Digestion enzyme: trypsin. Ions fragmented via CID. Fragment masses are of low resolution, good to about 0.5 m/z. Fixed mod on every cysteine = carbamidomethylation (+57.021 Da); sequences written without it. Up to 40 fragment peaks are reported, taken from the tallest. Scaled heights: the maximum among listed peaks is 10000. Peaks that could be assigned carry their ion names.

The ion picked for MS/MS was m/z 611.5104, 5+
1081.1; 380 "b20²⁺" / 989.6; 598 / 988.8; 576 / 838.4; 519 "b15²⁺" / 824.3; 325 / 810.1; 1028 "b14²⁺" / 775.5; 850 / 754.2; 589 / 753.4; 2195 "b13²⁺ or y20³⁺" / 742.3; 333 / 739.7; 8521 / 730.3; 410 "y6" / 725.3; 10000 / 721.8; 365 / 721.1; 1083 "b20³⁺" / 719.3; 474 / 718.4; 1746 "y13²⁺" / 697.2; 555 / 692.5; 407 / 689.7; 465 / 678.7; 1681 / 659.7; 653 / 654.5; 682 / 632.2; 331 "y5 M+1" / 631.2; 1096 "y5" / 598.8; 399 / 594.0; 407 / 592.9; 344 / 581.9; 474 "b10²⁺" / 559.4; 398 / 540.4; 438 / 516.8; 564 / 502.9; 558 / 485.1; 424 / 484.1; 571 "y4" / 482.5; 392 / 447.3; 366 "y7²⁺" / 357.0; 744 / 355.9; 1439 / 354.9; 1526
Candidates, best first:
1) VGWARPELRPDVELGADDLAYVFN(+0.98)GHR (highly likely, 90%)
PTMs: deamidation on N24
Theoretical neutral mass: 3052.5155 Da
Precursor error: +0.0 ppm
Intensity explained: 23%
Measured neutral mass: 3052.516 Da
Residues the ladder does not order: V1-P10, D11-L14, A16-A20, N24-R27